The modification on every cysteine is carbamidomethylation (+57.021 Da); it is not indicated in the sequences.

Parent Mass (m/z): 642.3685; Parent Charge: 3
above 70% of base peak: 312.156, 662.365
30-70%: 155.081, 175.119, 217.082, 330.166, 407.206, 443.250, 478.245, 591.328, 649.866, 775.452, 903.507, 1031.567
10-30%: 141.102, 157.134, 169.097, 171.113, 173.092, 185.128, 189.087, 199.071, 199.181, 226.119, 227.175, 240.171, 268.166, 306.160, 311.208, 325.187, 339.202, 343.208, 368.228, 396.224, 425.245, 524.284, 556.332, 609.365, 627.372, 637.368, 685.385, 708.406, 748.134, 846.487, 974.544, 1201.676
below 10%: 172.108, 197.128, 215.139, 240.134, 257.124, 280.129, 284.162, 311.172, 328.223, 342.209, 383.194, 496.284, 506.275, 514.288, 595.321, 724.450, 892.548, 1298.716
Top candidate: DTLLLAPGIGAGALALATMR
Confidence in the match: very strong
Mods: none
Mass error: +1.1 ppm
Intensity explained: 84%
Cleavages seen: 17 of 19
Protein's organism: Myxococcus xanthus
Neutral mass: 1924.084 Da
Stretches of unproven order: D1-T2, G8-I9
Ions assigned: 662.365 = y(6), 312.156 = b(3)-18, 591.328 = y(5), 330.166 = b(3), 1031.567 = y(11), 903.507 = y(9), 478.245 = y(4), 649.866 = y(14)^2, 155.081 = int(PG), 775.452 = y(7), 443.250 = b(4), 217.082 = b(2), 175.119 = y(1), 407.206 = y(3), 396.224 = int(PGIGA), 268.166 = int(PGI), 199.071 = b(2)-18, 157.134 = int(LA-28), 227.175 = int(LL), 846.487 = y(8), 974.544 = y(10), 556.332 = b(5), 627.372 = b(6), 226.119 = int(APG), 189.087 = a(2), 325.187 = int(PGIG), 185.128 = int(LA), 339.202 = int(LAPG), 169.097 = int(AP), 685.385 = y(15)^2, 199.181 = int(LL-28), 609.365 = b(6)-18, 173.092 = int(AT), 141.102 = int(AP-28), 171.113 = int(GI), 306.160 = y(2), 1201.676 = y(13), 1298.716 = y(14), 215.139 = int(TL), 257.124 = int(GAGA), 328.223 = int(TLL), 197.128 = int(TL-18)

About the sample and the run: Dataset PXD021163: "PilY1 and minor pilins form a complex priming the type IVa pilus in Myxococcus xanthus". The sample was prepared from Myxococcus xanthus DK 1622. The sample: strain: DK1622 derivative. The protease here was trypsin. The instrument was Q Exactive.